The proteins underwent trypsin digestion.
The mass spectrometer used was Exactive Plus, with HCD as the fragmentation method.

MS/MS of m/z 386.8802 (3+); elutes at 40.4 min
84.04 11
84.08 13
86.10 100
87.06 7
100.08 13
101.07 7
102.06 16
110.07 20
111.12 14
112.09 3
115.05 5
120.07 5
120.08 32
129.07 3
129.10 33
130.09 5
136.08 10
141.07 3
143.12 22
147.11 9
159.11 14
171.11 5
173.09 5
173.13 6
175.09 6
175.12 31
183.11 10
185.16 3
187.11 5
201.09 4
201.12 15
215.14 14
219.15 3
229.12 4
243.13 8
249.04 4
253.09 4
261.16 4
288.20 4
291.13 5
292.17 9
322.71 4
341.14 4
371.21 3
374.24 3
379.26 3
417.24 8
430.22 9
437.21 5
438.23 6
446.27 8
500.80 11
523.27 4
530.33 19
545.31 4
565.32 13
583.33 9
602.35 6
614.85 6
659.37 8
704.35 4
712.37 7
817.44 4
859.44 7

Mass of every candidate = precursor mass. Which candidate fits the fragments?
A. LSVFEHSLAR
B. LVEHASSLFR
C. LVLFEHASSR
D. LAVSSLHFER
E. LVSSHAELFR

Answer: A, LSVFEHSLAR. Tally of matched b and y ions: 9 for A, 3 for B, 3 for C, 2 for D and 4 for E.

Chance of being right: 0.99
Ion assignments: {"84.04": "imm(E-H2O)", "86.10": "imm(L/I)", "102.06": "imm(E)", "110.07": "imm(H)", "112.09": "imm(R-NH3)", "120.08": "imm(F)", "159.11": "internal-SV-CO", "173.13": "a_2", "175.12": "y_1", "183.11": "b_2-H2O", "187.11": "internal-SV", "201.12": "b_2", "292.17": "y_5²⁺", "430.22": "y_7²⁺", "446.27": "y_4", "523.27": "y_9²⁺", "565.32": "y_5-H2O", "583.33": "y_5", "712.37": "y_6", "859.44": "y_7"}